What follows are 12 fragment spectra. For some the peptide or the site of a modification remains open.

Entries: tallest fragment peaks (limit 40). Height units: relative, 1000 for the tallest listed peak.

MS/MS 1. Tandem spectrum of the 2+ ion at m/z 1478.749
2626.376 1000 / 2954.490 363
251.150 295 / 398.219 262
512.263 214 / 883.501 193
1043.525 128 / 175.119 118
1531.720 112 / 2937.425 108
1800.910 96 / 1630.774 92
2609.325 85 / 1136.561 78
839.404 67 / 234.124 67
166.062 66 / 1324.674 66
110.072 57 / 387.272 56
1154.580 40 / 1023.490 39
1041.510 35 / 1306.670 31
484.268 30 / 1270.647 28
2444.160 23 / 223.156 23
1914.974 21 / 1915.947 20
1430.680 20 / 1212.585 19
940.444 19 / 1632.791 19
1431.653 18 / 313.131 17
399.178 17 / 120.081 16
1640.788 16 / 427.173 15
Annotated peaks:
H immonium 110.07
F immonium 120.08
y1 175.12
a2 223.16
b2 251.15
y3 387.27
b3 398.22
int. HFN 399.18
a4 484.27
b4 512.26
b7 839.40
y8 883.50
b8 940.44
b9-H2O 1023.49
b9 1041.51
y9 1043.53
b10-H2O 1136.56
b10 1154.58
y12 1270.65
b12-H2O 1306.67
b12 1324.67
y13 1430.68
y14 1531.72
y15 1630.77
y17 1800.91
p 2954.49
Proposed peptide: IHFNPTETTIGIVTC(+57.02)GGIC(+57.02)PGLNDVIR with an M+2 precursor (99%)
Intensity explained: 63%; Protein match: ATP-dependent 6-phosphofructokinase (pfk, O15648); Residues: 91-117; Organism: Trypanosoma brucei; Measured neutral mass: 2955.483 Da (M+2 peak); Order taken from the database: I1-H2, P5-E7, G11-I12, G16-I18, P20-D24, V25-I26

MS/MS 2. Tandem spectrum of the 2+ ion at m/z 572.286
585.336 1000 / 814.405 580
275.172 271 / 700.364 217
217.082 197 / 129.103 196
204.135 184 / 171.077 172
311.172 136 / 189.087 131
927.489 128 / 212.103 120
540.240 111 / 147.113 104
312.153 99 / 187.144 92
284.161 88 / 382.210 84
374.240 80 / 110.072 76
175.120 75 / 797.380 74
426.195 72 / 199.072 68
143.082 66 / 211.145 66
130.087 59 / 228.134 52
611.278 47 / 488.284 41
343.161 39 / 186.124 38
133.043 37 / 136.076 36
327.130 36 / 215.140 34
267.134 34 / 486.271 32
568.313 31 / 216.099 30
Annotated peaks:
y1-H2O 129.10
y1-NH3 130.09
y1 147.11
y2-H2O 186.12
int. TI-CO 187.14
a2 189.09
b2-H2O 199.07
y2 204.14
int. PN 212.10
int. TI 215.14
b2 217.08
int. IN 228.13
y3 275.17
int. PNV 311.17
b3-H2O 312.15
int. NDP 327.13
int. IND 343.16
y4 374.24
int. PNVA 382.21
b4-H2O 426.20
y5 488.28
y6-NH3 568.31
y6 585.34
y7 700.36
y8-NH3 797.38
y8 814.41
y9 927.49
Proposed peptide: N(+0.98)TINDPNVAGK (98%)
Intensity explained: 83%; Measured neutral mass: 1142.557 Da; Order taken from the database: N1-T2

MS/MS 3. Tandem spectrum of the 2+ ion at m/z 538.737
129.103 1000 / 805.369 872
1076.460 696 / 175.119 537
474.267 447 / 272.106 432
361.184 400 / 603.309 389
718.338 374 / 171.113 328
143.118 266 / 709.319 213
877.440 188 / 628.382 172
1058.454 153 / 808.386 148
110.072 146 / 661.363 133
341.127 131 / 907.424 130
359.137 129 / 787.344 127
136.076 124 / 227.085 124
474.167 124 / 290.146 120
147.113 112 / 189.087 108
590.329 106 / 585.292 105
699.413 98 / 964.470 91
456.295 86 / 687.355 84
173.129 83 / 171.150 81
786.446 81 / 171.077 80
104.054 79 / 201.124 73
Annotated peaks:
y1 175.12
b2 272.11
y2 290.15
b3-H2O 341.13
b3 359.14
y3 361.18
b4 474.17
y4 474.27
y5 603.31
y6 718.34
y7 805.37
Proposed peptide: C(+39.99)KSDELADR (75%); or none of these (25%)
Measured neutral mass: 1075.459 Da

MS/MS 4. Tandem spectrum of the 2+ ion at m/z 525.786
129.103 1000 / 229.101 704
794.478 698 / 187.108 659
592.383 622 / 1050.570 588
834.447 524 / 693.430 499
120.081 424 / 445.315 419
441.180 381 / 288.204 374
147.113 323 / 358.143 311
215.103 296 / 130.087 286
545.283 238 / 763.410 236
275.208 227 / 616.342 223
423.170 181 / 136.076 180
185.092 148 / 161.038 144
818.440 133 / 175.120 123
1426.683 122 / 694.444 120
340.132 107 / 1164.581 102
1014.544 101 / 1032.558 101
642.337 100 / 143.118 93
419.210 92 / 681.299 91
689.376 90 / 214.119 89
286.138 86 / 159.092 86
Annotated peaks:
F immonium 120.08
y1-H2O 129.10
y1-NH3 130.09
y1 147.11
a2 229.10
y2 275.21
b3-H2O 340.13
b3 358.14
b4-H2O 441.18
y4 445.32
y5 592.38
y6 693.43
y7 794.48
p 1050.57
Proposed peptide: C(+39.99)ITTFGLKK (75%); or none of these (25%)
Measured neutral mass: 1049.557 Da

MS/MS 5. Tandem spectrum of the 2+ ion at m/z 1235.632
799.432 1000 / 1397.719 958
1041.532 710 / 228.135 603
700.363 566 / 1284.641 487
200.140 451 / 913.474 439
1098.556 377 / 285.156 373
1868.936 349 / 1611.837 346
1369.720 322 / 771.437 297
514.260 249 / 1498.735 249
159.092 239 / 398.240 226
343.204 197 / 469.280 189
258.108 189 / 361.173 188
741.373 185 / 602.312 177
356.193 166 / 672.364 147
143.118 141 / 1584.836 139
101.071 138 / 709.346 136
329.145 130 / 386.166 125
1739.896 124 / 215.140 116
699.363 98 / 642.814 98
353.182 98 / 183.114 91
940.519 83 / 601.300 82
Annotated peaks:
Q immonium 101.07
W immonium 159.09
int. IN-CO 200.14
int. IT 215.14
int. IN 228.14
int. QE 258.11
int. GIN 285.16
int. QEA 329.15
int. AGIN 356.19
y3 361.17
int. QEAG 386.17
int. GINL 398.24
b4 514.26
b5 601.30
y6 602.31
b11++ 642.81
a6 672.36
b12++ 699.36
b6 700.36
b13-NH3++ 741.37
a7 771.44
b7 799.43
b8 913.47
b9 1041.53
b10 1098.56
b11 1284.64
a12 1369.72
b12 1397.72
b14 1611.84
b15 1739.90
b16 1868.94
Proposed peptide: RVEESVVNQGWITLQEAGINLD (99%)
Intensity explained: 88%; Protein match: Bifunctional ligase/repressor BirA (birA, P06709); Residues: 213-234; Organism: Escherichia coli; Measured neutral mass: 2469.249 Da; Termini: one end was not made by the enzyme; Order taken from the database: R1-E4, T13-L14, A17-I19, N20-D22

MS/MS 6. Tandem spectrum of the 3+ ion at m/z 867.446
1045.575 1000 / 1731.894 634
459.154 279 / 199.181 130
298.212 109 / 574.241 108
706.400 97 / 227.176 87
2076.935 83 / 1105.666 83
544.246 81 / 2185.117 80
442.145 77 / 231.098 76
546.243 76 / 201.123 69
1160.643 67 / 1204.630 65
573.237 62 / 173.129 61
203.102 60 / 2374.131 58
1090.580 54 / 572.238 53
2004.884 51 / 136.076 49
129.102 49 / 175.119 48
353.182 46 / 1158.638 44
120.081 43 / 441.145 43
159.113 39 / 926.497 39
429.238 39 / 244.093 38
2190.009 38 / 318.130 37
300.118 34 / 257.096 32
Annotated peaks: no assignments
Proposed peptide: none found
Measured neutral mass: 2599.316 Da

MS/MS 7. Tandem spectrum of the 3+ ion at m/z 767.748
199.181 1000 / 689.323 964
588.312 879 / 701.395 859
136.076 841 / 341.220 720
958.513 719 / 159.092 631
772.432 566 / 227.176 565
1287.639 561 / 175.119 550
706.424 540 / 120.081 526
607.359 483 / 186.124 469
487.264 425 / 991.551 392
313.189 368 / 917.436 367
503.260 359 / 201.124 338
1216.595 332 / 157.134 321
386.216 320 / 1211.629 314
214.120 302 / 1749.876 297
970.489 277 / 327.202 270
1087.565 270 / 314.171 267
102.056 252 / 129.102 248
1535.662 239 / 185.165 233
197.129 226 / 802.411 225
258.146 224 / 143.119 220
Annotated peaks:
E immonium 102.06
Y immonium 136.08
y1 175.12
int. GVT 258.15
y5 607.36
y6 706.42
b9-H2O 970.49
y9 991.55
b10 1087.57
y11 1211.63
Proposed peptide: LPEEVYGVTVGYGDIVYVLGR with an M+3 precursor (85%); or none of these (15%)
Intensity explained: 23%; Protein match: Uncharacterized protein (Tb11.02.0980, Q386G2); Residues: 119-139; Organism: Trypanosoma brucei; Measured neutral mass: 2300.222 Da (M+3 peak); Order taken from the database: L1-V10, G11-Y12, G13-I15, Y17-G20

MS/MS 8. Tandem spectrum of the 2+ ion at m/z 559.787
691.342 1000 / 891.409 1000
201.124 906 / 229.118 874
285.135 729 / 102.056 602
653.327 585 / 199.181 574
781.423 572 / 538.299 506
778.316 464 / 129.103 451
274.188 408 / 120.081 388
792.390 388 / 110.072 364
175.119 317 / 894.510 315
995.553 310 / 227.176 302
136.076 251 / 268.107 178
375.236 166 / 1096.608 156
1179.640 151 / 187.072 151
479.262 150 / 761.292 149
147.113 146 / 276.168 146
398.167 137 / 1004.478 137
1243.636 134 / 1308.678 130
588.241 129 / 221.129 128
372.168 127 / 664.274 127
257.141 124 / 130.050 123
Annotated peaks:
y1 175.12
a2 199.18
b2 227.18
y2 274.19
y5 664.27
y6-NH3 761.29
y6 778.32
y8 1004.48
Proposed peptide: IIINC(+57.02)DDVR with an M+1 precursor (90%); or IILNC(+57.02)DDVR with an M+1 precursor (10%)
Intensity explained: 18%; Measured neutral mass: 1117.559 Da (M+1 peak); Order taken from the database: C5-D7

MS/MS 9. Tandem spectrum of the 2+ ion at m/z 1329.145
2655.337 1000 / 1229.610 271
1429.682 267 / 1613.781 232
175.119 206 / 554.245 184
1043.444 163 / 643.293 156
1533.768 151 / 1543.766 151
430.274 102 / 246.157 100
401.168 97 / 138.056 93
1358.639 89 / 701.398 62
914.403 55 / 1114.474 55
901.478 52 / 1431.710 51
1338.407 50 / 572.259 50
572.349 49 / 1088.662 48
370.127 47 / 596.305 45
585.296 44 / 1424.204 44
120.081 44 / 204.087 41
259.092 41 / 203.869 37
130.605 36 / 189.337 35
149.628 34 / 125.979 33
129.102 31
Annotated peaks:
y1 175.12
y2 246.16
b2 259.09
b3-H2O 370.13
int. AAEE 401.17
y4 430.27
b5-H2O 554.25
b5 572.26
y6 572.35
b6 643.29
y7 701.40
y9 901.48
b10 1043.44
b11 1114.47
y12 1229.61
y13 1358.64
y14 1429.68
Proposed peptide: EEELAAEEAAALAEQEAAEEAAALAR with an M+1 precursor (90%)
Intensity explained: 47%; Protein match: FYVE-type domain-containing protein (Tb09.211.1950, Q38DV9); Residues: 102-127; Organism: Trypanosoma brucei; Measured neutral mass: 2656.275 Da (M+1 peak); Order taken from the database: E3-A5, E7-A10, Q15-A17, A18-E19, A23-L24

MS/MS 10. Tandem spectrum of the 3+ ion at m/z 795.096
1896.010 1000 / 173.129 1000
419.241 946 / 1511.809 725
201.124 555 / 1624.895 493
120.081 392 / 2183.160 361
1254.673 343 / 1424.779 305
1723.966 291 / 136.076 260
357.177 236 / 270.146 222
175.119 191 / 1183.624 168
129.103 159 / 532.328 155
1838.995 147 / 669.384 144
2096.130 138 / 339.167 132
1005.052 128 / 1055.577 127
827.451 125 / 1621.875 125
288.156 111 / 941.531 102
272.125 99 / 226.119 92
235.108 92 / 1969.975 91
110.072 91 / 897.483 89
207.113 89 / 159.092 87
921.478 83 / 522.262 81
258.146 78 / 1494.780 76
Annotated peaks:
H immonium 110.07
F immonium 120.08
a2 173.13
y1 175.12
b2 201.12
int. SLG 258.15
b3-H2O 270.15
int. GDV 272.13
b3 288.16
b4-H2O 357.18
y3 419.24
y4 532.33
y5 669.38
y7 941.53
y18++ 1005.05
y8 1055.58
y10 1254.67
y12 1424.78
y13-NH3 1494.78
y13 1511.81
y14 1624.90
y15 1723.97
y16 1839.00
y17 1896.01
y19 2096.13
y20 2183.16
Proposed peptide: SLSSLGDVISGLAQNSK(+57.02)HIPFR (70%); or none of these (30%)
Measured neutral mass: 2382.266 Da

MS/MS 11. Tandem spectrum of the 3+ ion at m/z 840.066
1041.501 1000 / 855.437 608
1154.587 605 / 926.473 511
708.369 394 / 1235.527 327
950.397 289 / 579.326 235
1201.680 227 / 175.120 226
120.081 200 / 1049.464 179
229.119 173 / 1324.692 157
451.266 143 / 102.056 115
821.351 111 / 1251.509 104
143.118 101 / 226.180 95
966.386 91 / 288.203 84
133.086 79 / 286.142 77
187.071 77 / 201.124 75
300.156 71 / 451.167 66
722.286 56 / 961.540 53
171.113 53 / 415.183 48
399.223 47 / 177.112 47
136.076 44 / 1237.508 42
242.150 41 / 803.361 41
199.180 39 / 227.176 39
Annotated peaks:
E immonium 102.06
F immonium 120.08
Y immonium 136.08
int. GL-CO 143.12
int. GL 171.11
y1 175.12
int. EG 187.07
int. IL-CO 199.18
int. EV-CO 201.12
int. IL 227.18
int. EV 229.12
b3 242.15
int. VEG 286.14
y2 288.20
int. EGI 300.16
int. VEGI 399.22
int. EVEG 415.18
y3 451.27
y4 579.33
y5 708.37
y6 855.44
y7 926.47
b9 966.39
y8 1041.50
y9 1154.59
y11 1324.69
Proposed peptide: AGLM(+15.99)GM(+31.99)EVEVEGILDAFEQYLR (85%); or none of these (15%)
Intensity explained: 75%; Protein match: Sodium stibogluconate resistance protein (Tb07.27E10.660, Q57ZF5); Residues: 197-218; Organism: Trypanosoma brucei; Measured neutral mass: 2517.176 Da; Order taken from the database: A1-L3, M4-E9, V10-E11, G12-I13

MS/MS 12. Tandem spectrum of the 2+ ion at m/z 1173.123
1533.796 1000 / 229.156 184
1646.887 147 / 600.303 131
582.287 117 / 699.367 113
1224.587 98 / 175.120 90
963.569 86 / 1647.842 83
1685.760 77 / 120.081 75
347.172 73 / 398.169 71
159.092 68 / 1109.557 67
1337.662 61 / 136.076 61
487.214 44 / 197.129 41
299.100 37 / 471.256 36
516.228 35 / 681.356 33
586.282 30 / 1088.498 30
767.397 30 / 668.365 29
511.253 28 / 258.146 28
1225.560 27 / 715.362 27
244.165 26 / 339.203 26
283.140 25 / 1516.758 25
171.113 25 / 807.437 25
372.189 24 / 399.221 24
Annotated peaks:
Y immonium 136.08
int. VA 171.11
y1 175.12
int. PV 197.13
a3 258.15
b6-H2O 511.25
b7-H2O 582.29
b7 600.30
b8-H2O 681.36
b8 699.37
y13++ 767.40
y6 807.44
y9 1109.56
y10 1224.59
y11 1337.66
y13-NH3 1516.76
y13 1533.80
y14 1646.89
Proposed peptide: LDGGSVAVLPVIDSTNQYLLDR (90%)
Intensity explained: 65%; Protein match: Bifunctional ligase/repressor BirA (birA, P06709); Residues: 76-97; Organism: Escherichia coli; Measured neutral mass: 2344.231 Da; Termini: one end was not made by the enzyme; Order taken from the database: L1-A7, P10-V11, S14-N16, Q17-D21

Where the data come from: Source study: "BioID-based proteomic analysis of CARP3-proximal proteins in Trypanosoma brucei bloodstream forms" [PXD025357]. Species sampled: Trypanosoma brucei. Protein cleavage by trypsin. The measurements were made on Q Exactive. Where isotope peaks gave a fragment's charge, it was converted to its singly charged m/z.